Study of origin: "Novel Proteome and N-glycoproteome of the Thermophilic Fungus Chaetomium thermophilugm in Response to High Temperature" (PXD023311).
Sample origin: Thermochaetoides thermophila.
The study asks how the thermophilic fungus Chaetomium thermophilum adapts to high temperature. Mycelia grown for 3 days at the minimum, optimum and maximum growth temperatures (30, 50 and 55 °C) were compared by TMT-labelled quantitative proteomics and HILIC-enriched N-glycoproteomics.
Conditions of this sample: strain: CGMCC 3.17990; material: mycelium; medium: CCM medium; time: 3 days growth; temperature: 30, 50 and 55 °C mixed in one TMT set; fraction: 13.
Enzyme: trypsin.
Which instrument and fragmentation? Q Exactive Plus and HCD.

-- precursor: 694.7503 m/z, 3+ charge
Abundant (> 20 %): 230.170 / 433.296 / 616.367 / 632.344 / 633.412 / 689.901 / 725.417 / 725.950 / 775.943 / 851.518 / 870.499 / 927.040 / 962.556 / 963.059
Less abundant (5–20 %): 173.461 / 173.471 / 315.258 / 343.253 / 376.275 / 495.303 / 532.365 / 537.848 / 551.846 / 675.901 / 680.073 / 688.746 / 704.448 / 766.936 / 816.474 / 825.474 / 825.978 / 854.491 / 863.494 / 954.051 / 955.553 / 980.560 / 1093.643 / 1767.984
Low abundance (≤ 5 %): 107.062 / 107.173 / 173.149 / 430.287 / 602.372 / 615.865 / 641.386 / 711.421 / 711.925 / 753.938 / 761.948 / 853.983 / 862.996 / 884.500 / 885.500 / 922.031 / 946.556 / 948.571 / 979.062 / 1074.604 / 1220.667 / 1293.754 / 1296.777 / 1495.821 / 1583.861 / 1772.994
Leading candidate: (tmt)-LSSDK(tmt)IEFATVGK(tmt)
Conf.: 99%
Modified residues: a TMT 6/10/11-plex tag on the N-terminus, a TMT 6/10/11-plex tag on K5 and a TMT 6/10/11-plex tag on K13; Theoretical neutral mass: 2081.2341 Da; Share of listed intensity explained: 66%; Protein match: Proteasome subunit alpha type (CTHT_0064110, G0SEK9); Position in protein: 205-217; Organism: Chaetomium thermophilum; Observed mass: 2081.229 Da; Residues whose order the peaks leave open: S3-D4
What each peak is: 230.170 tag ion | 315.258 a1+ | 343.253 b1+ | 376.275 y1+ | 430.287 b2+ | 433.296 y2+ | 495.303 b5++ | 532.365 y3+ | 551.846 b6++ | 616.367 b7++ | 632.344 b4+ | 633.412 y4+ | 688.746 parent-H2O+++ | 689.901 b8++ | 704.448 y5+ | 725.417 b9++ | 725.950 y9++ | 766.936 b10-H2O++ | 775.943 b10++ | 816.474 b11-H2O++ | 825.474 b11++ | 825.978 b11++ isotope | 851.518 y6+ | 853.983 b12++ | 854.491 b12++ isotope | 870.499 y12++ | 962.556 y7-H2O+ | 980.560 y7+ | 1093.643 y8+